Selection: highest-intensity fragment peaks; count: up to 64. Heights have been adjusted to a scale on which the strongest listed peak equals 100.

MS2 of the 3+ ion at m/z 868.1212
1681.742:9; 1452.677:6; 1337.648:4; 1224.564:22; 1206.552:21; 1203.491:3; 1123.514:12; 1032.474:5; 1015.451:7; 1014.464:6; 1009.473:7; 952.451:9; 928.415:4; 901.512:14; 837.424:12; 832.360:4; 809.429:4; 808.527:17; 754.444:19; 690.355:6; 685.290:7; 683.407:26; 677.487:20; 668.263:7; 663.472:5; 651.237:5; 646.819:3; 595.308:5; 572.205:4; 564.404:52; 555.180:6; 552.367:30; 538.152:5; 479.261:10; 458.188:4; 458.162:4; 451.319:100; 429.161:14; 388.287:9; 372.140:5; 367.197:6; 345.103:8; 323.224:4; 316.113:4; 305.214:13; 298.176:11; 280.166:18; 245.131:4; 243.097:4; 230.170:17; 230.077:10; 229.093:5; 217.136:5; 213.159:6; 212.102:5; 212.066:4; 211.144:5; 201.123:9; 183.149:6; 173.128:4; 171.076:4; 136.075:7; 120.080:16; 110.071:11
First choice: NNNDNIFLSPLSISTAFAMTK[TMTpro] 99%
Precursor mass error: -0.6 ppm
Share of listed intensity explained: 44%
Cleavages seen: 11 of 20
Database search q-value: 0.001
Source protein: Antithrombin-III (SERPINC1, P41361)
Species: Bos taurus
Residues the ladder does not order: N3-D4, L8-S9, P10-A16
What each peak is:
1681.742:9 = ?; 1452.677:6 = ?; 1337.648:4 = ?; 1224.564:22 = ?; 1206.552:21 = ?; 1203.491:3 = ?; 1123.514:12 = ?; 1032.474:5 = b9; 1015.451:7 = b9-NH3; 1014.464:6 = b9-H2O; 1009.473:7 = ?; 952.451:9 = ?; 928.415:4 = b8-NH3; 901.512:14 = y5; 837.424:12 = ?; 832.360:4 = b7; 809.429:4 = ?; 808.527:17 = ?; 754.444:19 = y4; 690.355:6 = ?; 685.290:7 = b6; 683.407:26 = y3; 677.487:20 = ?; 668.263:7 = b6-NH3; 663.472:5 = ?; 651.237:5 = ?; 646.819:3 = ?; 595.308:5 = ?; 572.205:4 = b5; 564.404:52 = ?; 555.180:6 = b5-NH3; 552.367:30 = y2; 538.152:5 = ?; 479.261:10 = ?; 458.188:4 = ?; 458.162:4 = b4; 451.319:100 = y1; 429.161:14 = ?; 388.287:9 = ?; 372.140:5 = ?; 367.197:6 = ?; 345.103:8 = ?; 323.224:4 = ?; 316.113:4 = ?; 305.214:13 = whole tag; 298.176:11 = int. LSP; 280.166:18 = int. LSP-H2O; 245.131:4 = ?; 243.097:4 = ?; 230.170:17 = ?; 230.077:10 = ?; 229.093:5 = b2; 217.136:5 = ?; 213.159:6 = ?; 212.102:5 = ?; 212.066:4 = b2-NH3; 211.144:5 = ?; 201.123:9 = ?; 183.149:6 = ?; 173.128:4 = ?; 171.076:4 = ?; 136.075:7 = ?; 120.080:16 = imm. F; 110.071:11 = ?

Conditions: Sample: Mus musculus. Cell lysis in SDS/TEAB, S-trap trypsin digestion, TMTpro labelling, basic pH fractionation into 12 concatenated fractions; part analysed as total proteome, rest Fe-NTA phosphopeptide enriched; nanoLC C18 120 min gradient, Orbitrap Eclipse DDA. Proteins were cut into peptides with trypsin.